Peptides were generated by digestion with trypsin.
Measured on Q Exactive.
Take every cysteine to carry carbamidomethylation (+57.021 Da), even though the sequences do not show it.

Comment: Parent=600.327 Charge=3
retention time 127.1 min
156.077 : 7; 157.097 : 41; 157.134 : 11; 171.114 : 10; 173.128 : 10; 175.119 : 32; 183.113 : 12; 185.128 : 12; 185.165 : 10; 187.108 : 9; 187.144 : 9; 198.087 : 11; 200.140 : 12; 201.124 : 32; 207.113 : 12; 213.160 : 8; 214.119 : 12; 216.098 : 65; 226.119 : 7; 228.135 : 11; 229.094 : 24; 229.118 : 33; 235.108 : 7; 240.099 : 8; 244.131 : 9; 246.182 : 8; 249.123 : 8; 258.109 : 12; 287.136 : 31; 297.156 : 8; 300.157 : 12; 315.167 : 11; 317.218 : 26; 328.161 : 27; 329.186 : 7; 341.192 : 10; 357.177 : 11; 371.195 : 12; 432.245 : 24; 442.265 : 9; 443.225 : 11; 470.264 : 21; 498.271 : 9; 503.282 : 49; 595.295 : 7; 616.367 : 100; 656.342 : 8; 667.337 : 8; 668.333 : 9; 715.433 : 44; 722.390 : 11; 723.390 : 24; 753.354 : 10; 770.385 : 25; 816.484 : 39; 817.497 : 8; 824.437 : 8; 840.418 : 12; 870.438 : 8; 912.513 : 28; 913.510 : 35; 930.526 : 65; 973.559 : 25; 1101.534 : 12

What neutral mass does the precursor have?
Multiplying (m/z − 1.00728) by 3 gives a neutral mass of 1797.959 Da.

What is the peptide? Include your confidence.
- GVSQAVNNVNTVLADAVK | high

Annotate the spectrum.
157.097 -> b2; 157.134 -> internal-LA-CO; 171.114 -> internal-AV; 173.128 -> internal-TV-CO; 183.113 -> internal-TV-H2O; 185.128 -> internal-LA; 185.165 -> internal-VL-CO; 187.108 -> internal-VS; 198.087 -> internal-SQ-H2O; 201.124 -> internal-TV; 213.160 -> internal-VL; 214.119 -> internal-VN; 216.098 -> internal-SQ; 226.119 -> b3-H2O; 229.094 -> internal-NN; 244.131 -> b3; 246.182 -> y2; 258.109 -> internal-ADA; 287.136 -> internal-SQA; 297.156 -> internal-VSQ-H2O; 300.157 -> internal-LAD; 315.167 -> internal-VSQ; 317.218 -> y3; 328.161 -> internal-VNN; 357.177 -> internal-ADAV; 371.195 -> internal-LADA; 432.245 -> y4; 443.225 -> b5; 503.282 -> y5; 616.367 -> y6; 656.342 -> b7; 715.433 -> y7; 753.354 -> b8-NH3; 770.385 -> b8; 816.484 -> y8; 912.513 -> y9-H2O; 913.510 -> y9-NH3; 930.526 -> y9